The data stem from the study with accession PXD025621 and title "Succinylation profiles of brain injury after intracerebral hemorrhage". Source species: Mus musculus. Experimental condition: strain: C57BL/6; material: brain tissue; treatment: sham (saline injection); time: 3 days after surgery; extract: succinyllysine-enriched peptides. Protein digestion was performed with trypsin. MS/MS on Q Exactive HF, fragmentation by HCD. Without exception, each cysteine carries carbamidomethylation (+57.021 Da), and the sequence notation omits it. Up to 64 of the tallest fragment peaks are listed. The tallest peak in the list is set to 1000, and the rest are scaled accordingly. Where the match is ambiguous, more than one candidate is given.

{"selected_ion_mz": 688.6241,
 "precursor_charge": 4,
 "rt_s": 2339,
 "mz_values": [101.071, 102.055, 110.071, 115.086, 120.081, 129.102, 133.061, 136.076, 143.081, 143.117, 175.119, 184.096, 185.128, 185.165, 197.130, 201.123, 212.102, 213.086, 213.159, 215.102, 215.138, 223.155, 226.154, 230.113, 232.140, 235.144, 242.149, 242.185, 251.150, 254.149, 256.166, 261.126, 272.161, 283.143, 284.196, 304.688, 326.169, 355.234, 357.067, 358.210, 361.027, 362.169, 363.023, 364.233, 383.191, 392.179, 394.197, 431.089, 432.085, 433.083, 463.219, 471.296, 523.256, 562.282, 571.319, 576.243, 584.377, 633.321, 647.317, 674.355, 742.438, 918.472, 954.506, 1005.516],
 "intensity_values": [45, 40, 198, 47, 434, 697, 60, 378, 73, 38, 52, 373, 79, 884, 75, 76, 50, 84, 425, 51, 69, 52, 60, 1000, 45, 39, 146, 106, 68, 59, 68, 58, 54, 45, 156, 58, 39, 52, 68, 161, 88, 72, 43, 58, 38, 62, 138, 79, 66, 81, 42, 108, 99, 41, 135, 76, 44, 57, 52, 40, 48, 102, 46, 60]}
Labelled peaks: y1 +N = 133.061, y2 +P = 230.113, y3 +K = 358.210, y4 +L = 471.296, y5 +L = 584.377, y7 +GT = 742.438, y16++ = 918.472, b2 +VL = 213.159, b3 +A = 284.196, b4 +A = 355.234, b17++ = 1005.516, y2-H2O = 212.102, y2-NH3 = 213.086, a2 = 185.165, int. AA-CO = 115.086, int. AA = 143.081, int. LA = 185.128, int. TL-H2O = 197.130, int. LS = 201.123, int. TL = 215.138, int. KP = 226.154, int. AAV = 242.149, int. LK = 242.185, int. ALS-H2O = 254.149, int. LAA = 256.166, int. ALS = 272.161, int. YK[+100.0160] = 392.179, int. YK[+100.0160]A = 463.219, int. AVYK[+100.0160] = 562.282, E immonium = 102.055, H immonium = 110.071, Y immonium = 136.076
Plausible peptides:
1) VLAAVYK[+100.0160]ALSDHHVYLEGTLLKPN (40%)